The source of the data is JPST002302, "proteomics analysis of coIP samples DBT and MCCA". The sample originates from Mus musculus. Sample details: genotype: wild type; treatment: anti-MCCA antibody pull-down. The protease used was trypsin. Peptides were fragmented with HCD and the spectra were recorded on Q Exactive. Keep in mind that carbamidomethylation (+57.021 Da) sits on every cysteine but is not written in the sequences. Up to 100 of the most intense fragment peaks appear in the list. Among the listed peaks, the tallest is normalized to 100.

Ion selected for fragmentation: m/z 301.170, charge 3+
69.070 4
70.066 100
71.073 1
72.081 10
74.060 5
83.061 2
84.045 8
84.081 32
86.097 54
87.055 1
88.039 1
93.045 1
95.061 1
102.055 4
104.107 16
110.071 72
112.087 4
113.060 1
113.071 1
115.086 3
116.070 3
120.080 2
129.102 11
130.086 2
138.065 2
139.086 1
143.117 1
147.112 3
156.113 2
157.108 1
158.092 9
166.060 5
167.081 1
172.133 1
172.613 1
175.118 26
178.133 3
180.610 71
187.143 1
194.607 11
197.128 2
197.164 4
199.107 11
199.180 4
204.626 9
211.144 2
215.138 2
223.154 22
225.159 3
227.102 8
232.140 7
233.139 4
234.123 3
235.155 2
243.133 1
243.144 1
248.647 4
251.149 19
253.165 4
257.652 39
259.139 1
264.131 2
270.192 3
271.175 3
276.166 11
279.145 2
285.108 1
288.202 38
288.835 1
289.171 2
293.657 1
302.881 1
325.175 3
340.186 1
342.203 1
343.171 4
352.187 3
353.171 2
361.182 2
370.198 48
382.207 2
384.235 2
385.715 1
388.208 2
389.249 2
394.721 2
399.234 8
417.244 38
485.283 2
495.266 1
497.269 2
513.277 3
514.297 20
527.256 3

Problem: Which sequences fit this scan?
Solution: {"HIHPELR": "98%"}

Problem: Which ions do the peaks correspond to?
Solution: Imm-P at 70.066, Imm-H at 110.071, Imm-L/I at 86.097, b3-H2O at 370.198, y4^2 at 257.652, y2 at 288.202, y3 at 417.244, y1 at 175.118, a2 at 223.154, y4 at 514.297, b2 at 251.149, b3^2 at 194.607, internal-PE-CO at 199.107, y1-NH3 at 158.092, internal-PE at 227.102, y3-H2O at 399.234, Imm-E-H2O at 84.045, Imm-E at 102.055, Imm-R-NH3 at 112.087, b2-H2O at 233.139, y4-H2O^2 at 248.647, y2-NH3 at 271.175, y2-H2O at 270.192, b3 at 388.208, y4-NH3 at 497.269, internal-PEL at 340.186, b4^2 at 243.133, y1-H2O at 157.108

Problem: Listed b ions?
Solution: b2, b3 and b4.